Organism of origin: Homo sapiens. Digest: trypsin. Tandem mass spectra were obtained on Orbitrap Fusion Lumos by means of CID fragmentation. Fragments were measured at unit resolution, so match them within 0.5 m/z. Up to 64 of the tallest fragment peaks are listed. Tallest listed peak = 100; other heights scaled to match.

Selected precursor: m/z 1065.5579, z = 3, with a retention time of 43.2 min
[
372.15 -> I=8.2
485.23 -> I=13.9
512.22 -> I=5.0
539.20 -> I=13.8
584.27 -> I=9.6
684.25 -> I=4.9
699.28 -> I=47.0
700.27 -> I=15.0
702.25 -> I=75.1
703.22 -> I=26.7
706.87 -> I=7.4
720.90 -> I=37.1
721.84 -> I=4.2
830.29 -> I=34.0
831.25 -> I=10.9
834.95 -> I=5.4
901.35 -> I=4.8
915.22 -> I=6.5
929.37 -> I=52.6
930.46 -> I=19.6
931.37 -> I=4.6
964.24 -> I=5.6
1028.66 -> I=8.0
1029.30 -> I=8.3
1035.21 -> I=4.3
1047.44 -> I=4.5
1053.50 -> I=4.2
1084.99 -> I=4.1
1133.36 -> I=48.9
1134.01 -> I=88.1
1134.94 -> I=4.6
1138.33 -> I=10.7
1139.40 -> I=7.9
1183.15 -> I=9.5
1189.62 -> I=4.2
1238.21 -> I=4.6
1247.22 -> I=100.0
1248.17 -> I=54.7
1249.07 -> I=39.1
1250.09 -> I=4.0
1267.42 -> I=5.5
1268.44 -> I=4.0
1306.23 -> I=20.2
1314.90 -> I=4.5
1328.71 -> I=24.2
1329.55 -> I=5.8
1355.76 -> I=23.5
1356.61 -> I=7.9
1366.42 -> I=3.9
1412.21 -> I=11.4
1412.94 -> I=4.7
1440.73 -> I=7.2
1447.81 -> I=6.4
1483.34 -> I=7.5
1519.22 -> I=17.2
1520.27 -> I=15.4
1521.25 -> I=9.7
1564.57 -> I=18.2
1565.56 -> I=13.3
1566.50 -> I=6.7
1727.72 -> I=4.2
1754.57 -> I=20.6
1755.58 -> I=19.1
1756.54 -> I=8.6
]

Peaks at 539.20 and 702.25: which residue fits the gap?
The residue matching the gap of 163.05 is tyrosine (Y), residue mass 163.06.

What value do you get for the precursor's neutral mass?
Multiplying (m/z − 1.00728) by 3 gives a neutral mass of 3193.652 Da.

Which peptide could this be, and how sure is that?
#1 (+229.16)-AAIVDMVPGK(+229.16)PMC(+57.02)VESFSDYPPLGR | secure, 99%

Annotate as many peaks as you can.
539.20 = y5, 702.25 = y6, 1138.33 = y10, 1267.42 = y11, 1366.42 = y12, 1754.57 = y15, 1084.99 = y17++, 1134.01 = y18++, 1183.15 = y19++, 1306.23 = y21++, 1355.76 = y22++, 1412.21 = y23++, 1447.81 = y24++, 372.15 = b2, 485.23 = b3, 584.27 = b4, 699.28 = b5, 830.29 = b6, 929.37 = b7, 1440.73 = b10, 720.90 = b10++, 834.95 = b12++, 1029.30 = b15++, 1189.62 = b18++, 1247.22 = b19++, 1328.71 = b20++, 1047.44 = y16-H2O++, 1238.21 = b19-H2O++, 700.27 = b5 isotope, 703.22 = y6 isotope, 831.25 = b6 isotope, 930.46 = b7 isotope, 1139.40 = y10 isotope, 1268.44 = y11 isotope, 1755.58 = y15 isotope

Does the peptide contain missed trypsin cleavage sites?
No missed cleavages.

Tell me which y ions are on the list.
y5, y6, y10, y11, y12, y15, y17, y18, y19, y21, y22, y23 and y24.

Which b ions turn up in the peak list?
b2, b3, b4, b5, b6, b7, b10, b12, b15, b18, b19 and b20.